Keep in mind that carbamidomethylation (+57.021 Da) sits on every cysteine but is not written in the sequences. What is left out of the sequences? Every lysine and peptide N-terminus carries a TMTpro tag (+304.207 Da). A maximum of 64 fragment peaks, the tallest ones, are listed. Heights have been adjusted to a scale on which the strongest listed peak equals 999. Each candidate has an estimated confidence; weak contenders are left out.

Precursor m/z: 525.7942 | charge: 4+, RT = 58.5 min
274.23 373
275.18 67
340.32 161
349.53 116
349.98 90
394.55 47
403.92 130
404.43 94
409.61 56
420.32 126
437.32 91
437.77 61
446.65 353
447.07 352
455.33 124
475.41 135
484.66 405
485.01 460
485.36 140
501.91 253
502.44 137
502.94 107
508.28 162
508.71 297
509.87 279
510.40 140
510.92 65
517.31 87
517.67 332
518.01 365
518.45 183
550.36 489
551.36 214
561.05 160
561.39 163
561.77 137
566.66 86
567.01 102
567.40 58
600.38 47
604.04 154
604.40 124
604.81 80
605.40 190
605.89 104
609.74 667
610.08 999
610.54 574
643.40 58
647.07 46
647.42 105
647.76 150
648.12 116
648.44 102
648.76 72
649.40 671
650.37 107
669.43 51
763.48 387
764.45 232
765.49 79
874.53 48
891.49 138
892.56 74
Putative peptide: N(deam)KGHYQNVFEVR
P(correct): 0.95
Chemical formula: C82[13C]14H148N22[15N]4O26 | Precursor mass error: +3.2 ppm | Matched intensity: 42% | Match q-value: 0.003 | Species: Macaca mulatta
Explained peaks: 610.08 = b10 3+ | 649.40 = y5 | 550.36 = y4 | 485.01 = b7 3+ | 763.48 = y6 | 274.23 = y2 | 518.01 = b8 3+ | 446.65 = y7 2+ or b6 3+ | 764.45 = y6 isotope | 551.36 = y4 isotope | 605.40 = b5 2+ | 891.49 = y7 | 420.32 = b1 | 455.33 = b3 2+ | 650.37 = y5 isotope | 669.43 = b6 2+ | 874.53 = y7-NH3

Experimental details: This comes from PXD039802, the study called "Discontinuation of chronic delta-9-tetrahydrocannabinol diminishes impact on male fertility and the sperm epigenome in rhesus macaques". Taxonomy: Macaca mulatta. The sample: run type: fraction series; material: seminal fluid; mixed conditions: pre-THC, moderate THC, heavy THC and post-discontinuation samples plus pooled reference. Enzymatic digestion was performed using trypsin. For these measurements the instrument was Orbitrap Fusion. Fragment masses are of low resolution, good to about 0.5 m/z.